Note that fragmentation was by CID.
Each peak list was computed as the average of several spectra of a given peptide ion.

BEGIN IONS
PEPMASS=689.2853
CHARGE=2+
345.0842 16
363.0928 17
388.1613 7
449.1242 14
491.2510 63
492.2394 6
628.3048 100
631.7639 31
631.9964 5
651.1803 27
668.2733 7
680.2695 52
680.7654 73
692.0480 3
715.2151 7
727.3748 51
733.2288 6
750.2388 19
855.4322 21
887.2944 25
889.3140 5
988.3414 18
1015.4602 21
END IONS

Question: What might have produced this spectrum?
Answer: DSC[Carbamidomethyl]C[Carbamidomethyl]QVHTTGGR
Assignment confidence: 99%
Not ruled out: -

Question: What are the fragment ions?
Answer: 345.0842: b(3)-H2O+, 363.0928: b(3)+, 388.1613: int C[Carbamidomethyl]QV, 449.1242: int C[Carbamidomethyl]C[Carbamidomethyl]Q, 491.2510: y(5)+, 628.3048: y(6)+, 631.7639: y(11)++, 651.1803: b(5)+, 680.2695: p-H2O++, 680.7654: p-NH3++, 727.3748: y(7)+, 733.2288: b(6)-NH3+, 750.2388: b(6)+, 855.4322: y(8)+, 887.2944: b(7)+, 988.3414: b(8)+, 1015.4602: y(9)+

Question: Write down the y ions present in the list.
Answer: y5, y6, y7, y8, y9 and y11.